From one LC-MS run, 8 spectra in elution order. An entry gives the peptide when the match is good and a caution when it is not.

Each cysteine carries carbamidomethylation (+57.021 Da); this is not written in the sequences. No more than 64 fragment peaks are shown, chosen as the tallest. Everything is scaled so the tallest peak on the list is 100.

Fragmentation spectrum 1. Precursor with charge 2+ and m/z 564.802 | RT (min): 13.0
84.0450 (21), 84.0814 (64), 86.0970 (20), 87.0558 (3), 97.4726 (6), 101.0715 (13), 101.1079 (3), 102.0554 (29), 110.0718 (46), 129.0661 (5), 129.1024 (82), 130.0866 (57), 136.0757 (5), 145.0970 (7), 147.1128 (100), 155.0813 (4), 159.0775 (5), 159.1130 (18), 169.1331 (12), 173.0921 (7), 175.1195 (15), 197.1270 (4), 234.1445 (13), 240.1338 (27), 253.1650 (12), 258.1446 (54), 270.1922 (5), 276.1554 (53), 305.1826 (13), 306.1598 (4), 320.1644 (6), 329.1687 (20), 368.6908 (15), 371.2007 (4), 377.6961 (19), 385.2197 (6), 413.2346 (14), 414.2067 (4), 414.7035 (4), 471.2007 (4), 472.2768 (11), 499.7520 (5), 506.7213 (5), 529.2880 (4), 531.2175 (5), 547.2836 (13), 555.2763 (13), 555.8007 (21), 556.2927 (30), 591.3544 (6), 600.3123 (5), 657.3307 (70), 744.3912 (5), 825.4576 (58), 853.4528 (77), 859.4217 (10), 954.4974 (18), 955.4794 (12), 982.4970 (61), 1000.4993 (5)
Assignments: none
Candidate: not identified
Neutral mass: 1127.589 Da

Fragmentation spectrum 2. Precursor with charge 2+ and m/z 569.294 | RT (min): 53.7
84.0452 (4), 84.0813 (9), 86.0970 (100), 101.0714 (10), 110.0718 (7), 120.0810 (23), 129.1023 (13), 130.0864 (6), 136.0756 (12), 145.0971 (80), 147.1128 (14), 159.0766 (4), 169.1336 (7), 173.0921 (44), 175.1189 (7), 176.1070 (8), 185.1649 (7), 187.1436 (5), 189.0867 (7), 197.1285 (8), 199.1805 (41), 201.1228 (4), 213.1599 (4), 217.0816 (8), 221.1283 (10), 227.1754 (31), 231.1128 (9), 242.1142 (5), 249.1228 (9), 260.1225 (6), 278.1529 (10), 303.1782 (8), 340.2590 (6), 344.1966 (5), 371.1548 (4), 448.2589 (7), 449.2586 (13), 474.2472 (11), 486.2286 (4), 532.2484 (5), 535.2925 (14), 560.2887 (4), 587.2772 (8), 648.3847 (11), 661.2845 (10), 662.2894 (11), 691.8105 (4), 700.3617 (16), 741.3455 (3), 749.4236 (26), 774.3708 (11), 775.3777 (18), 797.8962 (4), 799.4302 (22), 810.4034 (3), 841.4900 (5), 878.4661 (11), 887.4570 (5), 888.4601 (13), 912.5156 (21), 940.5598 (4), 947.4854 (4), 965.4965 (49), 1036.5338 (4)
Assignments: none
Candidate: unknown
Neutral mass: 1136.573 Da

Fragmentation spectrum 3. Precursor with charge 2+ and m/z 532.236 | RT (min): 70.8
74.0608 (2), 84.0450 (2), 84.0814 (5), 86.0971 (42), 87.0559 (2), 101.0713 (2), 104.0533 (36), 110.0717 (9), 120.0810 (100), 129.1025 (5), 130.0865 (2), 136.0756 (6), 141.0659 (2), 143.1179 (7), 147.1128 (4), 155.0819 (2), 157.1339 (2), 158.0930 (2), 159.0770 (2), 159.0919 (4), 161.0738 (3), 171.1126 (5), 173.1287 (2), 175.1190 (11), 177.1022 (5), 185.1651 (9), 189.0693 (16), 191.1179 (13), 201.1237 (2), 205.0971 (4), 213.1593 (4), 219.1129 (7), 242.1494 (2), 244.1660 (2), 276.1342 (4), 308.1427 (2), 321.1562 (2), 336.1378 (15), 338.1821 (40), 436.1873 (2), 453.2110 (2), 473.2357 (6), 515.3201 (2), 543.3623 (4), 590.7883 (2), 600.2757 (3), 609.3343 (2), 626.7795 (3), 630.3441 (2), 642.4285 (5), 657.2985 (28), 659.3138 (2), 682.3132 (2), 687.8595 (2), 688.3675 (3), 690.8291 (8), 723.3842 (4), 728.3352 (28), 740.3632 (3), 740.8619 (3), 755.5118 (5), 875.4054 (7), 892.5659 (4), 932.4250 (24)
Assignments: none
Candidate: no reliable match
Neutral mass: 1062.457 Da

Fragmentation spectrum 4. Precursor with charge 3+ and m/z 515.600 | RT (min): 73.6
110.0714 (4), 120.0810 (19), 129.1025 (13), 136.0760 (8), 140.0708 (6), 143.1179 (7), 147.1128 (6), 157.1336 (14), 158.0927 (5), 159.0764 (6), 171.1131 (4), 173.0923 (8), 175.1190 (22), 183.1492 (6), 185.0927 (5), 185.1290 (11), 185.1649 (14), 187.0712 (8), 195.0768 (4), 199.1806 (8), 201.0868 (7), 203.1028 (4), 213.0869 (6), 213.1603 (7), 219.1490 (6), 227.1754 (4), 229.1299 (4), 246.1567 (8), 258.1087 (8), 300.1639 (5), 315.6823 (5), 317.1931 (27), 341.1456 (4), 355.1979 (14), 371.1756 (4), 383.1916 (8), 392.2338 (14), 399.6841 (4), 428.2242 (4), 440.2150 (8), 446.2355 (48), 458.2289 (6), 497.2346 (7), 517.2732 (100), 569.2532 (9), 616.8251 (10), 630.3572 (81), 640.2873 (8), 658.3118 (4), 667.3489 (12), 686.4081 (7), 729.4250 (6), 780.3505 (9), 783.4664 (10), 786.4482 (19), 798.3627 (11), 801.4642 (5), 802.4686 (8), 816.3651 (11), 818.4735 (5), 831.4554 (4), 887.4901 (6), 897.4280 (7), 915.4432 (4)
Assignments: none
Candidate: unknown
Neutral mass: 1543.778 Da

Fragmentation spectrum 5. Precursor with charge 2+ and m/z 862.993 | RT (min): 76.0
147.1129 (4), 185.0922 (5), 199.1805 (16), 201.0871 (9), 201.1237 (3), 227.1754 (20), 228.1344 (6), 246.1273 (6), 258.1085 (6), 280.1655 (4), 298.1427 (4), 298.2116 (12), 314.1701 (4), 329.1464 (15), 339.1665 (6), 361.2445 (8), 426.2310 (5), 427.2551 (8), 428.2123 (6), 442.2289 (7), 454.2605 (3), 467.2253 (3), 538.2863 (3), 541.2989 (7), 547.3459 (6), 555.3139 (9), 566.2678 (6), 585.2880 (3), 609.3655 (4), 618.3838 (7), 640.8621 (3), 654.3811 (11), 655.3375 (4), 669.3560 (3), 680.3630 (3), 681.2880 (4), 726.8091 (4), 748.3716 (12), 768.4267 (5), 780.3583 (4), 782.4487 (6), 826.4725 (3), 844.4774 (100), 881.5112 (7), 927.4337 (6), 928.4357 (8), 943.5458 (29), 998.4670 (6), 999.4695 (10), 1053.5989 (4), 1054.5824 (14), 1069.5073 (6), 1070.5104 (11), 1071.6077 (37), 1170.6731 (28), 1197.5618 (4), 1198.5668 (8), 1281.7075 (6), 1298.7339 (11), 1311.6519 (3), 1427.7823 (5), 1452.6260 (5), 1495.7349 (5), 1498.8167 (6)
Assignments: none
Candidate: no confident match
Neutral mass: 1723.971 Da
Some peaks fit a peptide that may have been co-isolated: VEPSLQAAFVDYGGNR, 2+, precursor 861.93. Ions: 566.2678 -> y5, 780.3583 -> y7, 927.4337 -> y8, 998.4670 -> y9, 1069.5073 -> y10, 1197.5618 -> y11

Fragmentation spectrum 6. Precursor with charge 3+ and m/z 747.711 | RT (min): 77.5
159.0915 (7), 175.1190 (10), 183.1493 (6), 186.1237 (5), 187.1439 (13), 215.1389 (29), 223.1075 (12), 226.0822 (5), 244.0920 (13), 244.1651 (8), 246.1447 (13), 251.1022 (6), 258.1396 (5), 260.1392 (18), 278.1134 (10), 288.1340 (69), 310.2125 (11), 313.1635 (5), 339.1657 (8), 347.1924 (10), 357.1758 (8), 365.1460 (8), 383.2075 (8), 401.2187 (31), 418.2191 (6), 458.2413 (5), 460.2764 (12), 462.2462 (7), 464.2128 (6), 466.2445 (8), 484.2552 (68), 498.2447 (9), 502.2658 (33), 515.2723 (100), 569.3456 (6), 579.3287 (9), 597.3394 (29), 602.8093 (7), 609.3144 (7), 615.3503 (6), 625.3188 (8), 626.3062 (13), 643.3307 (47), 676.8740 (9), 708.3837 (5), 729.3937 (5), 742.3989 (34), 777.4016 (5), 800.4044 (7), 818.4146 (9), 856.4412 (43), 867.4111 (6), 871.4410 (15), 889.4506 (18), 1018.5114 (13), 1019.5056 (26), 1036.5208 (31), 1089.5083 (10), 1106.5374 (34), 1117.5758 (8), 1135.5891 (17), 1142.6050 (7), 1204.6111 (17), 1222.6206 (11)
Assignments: none
Candidate: unassigned
Neutral mass: 2240.111 Da

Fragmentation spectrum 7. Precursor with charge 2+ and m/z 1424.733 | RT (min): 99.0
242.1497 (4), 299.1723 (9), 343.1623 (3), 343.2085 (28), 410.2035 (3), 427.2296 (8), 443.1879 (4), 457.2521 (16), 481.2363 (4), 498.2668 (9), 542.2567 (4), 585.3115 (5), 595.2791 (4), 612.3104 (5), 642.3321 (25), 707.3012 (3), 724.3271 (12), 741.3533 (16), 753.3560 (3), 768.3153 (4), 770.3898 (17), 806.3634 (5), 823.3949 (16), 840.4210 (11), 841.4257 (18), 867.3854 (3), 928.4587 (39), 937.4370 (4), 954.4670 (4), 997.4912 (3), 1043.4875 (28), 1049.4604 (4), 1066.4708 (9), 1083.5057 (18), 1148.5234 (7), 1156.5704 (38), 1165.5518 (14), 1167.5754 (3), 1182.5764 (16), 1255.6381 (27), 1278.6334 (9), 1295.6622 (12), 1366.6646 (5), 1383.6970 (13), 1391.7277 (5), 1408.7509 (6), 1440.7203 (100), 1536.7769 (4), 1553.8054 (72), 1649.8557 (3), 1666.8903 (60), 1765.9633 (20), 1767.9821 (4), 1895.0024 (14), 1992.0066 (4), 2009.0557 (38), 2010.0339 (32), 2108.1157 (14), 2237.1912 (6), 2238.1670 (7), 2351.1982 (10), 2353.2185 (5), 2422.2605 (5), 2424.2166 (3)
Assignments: none
Candidate: unidentified
Neutral mass: 2847.451 Da

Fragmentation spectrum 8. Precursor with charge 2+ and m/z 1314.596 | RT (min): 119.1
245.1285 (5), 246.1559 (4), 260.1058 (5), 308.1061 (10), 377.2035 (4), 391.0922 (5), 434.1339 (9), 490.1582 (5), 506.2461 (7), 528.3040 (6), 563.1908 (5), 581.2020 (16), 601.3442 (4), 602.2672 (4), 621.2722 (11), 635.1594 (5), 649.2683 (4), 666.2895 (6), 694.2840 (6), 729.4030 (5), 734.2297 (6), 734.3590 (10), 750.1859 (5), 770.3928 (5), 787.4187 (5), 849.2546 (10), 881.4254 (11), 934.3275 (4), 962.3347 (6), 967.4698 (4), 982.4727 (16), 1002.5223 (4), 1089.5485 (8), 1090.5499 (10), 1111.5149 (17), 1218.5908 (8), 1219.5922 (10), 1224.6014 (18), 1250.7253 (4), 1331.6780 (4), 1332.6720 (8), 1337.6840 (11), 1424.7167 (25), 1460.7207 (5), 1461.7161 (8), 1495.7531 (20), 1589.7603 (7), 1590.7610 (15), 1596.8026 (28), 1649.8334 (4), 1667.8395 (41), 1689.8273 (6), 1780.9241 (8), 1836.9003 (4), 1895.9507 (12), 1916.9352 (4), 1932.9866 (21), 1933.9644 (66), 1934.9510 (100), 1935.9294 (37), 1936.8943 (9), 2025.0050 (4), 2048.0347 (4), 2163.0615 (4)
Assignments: 377.2035 -> y3 +TEK, 506.2461 -> y4 +E, 621.2722 -> y5 +D, 734.3590 -> y6 +L, 881.4254 -> y7 +F, 982.4727 -> y8 +T, 1111.5149 -> y9 +E, 1224.6014 -> y10 +L, 1337.6840 -> y11 +L, 1424.7167 -> y12 +S, 1495.7531 -> y13 +A, 1596.8026 -> y14 +T, 1667.8395 -> y15 +A, 1780.9241 -> y16 +I, 1895.9507 -> y17 +D, 2025.0050 -> y18 +E, 260.1058 -> b2 +VC, 490.1582 -> b4 +DD, 1649.8334 -> y15-H2O, 391.0922 -> CDD internal
Candidate: VCDDNEDIATASLLETFLDETEK, near certain, 99%
Modifications: only the fixed ones; Molecular formula: C110H174N26O46S; Theoretical neutral mass: 2627.1796 Da; Backbone bonds with an ion: 18 of 22; Source protein: DNA starvation/stationary phase protection protein (EHO51_14725, A0A3G8M9G5); Location: 140-162; Neutral mass: 2627.177 Da

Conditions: Organism: Methylocystis hydrogenophila. Sample details: strain: SC2; material: cells. The protease here was trypsin. The instrument in this experiment was Q Exactive.